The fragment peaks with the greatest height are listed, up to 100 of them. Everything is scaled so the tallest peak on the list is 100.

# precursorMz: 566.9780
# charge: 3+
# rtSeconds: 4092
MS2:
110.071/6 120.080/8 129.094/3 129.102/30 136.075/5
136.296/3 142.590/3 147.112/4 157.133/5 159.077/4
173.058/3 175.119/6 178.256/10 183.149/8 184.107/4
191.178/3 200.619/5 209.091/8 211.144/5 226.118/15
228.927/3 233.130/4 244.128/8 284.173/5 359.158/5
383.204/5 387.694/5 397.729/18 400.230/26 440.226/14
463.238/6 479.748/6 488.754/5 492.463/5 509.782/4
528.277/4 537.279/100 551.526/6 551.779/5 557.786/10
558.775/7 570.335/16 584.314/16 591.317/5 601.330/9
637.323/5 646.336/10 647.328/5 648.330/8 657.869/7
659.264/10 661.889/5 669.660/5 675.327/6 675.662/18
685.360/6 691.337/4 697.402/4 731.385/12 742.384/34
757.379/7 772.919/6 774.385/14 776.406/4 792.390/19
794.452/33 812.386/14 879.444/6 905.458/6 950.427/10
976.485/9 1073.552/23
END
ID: NKGEVYTIPLGGSVHK
Posterior probability: 0.99
Mods: none | Calculated monoisotopic mass: 1697.9101 Da | Explained intensity: 28% | Bonds covered: 8 of 15 | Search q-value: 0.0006 | Precursor neutral mass: 1697.912 Da
Ion assignments: 110.071 imm(H); 129.102 y1-H2O; 136.075 imm(Y); 142.590 y2²⁺; 147.112 y1; 226.118 b2-NH3; 244.128 int. GSV; 284.173 y2; 387.694 b7-H2O²⁺; 397.729 y8²⁺; 528.277 b5; 584.314 y6; 691.337 b6; 697.402 y7; 774.385 b7-H2O; 792.390 b7; 794.452 y8; 905.458 b8

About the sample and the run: The enzyme used for digestion was trypsin. Ion dissociation was performed by HCD.